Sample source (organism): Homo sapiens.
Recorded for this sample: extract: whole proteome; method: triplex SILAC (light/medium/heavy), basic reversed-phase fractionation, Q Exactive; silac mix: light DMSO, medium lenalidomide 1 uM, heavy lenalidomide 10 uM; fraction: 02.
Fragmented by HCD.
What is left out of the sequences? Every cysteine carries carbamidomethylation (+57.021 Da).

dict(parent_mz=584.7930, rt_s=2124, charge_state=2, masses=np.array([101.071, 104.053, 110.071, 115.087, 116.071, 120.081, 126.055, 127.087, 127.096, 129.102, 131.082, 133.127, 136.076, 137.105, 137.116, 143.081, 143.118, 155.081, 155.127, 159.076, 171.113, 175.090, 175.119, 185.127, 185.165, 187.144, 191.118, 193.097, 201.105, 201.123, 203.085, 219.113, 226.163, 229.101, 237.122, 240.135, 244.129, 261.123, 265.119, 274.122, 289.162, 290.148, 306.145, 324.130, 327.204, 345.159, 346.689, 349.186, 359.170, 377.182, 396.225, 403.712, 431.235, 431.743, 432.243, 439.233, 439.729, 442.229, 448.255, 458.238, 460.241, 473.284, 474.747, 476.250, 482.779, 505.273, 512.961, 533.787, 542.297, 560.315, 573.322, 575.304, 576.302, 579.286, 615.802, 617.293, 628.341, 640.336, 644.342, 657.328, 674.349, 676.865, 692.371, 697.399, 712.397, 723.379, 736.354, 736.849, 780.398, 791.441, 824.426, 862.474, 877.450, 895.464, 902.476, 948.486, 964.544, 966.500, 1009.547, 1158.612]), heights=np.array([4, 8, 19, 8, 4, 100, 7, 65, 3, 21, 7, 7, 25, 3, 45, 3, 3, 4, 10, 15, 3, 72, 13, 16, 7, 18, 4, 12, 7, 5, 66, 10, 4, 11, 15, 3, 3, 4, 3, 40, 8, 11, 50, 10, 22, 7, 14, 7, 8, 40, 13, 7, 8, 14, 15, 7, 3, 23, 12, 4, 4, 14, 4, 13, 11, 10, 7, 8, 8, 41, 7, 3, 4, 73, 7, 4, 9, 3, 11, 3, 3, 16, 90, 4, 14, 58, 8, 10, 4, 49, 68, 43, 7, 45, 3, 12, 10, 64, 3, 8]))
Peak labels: 104.053 -> imm. M | 136.076 -> imm. Y | 175.090 -> a2 | 175.119 -> y1 | 203.085 -> b2 | 244.129 -> int AAT | 274.122 -> b3 | 289.162 -> y2 | 345.159 -> b4 | 403.712 -> y7-H2O++ | 439.233 -> y8-H2O++ | 473.284 -> y4 | 474.747 -> y9-H2O++ | 560.315 -> y5 | 723.379 -> y6 | 824.426 -> y7 | 877.450 -> y8-H2O | 895.464 -> y8 | 948.486 -> y9-H2O | 966.500 -> y9
Best match: AMAATYSALNR - 99%
Chemical formula: C49H81N15O16S; Explained intensity: 33%; Source protein: Ribosomal protein S6 kinase alpha-3 (RPS6KA3, P51812); Taxon: Homo sapiens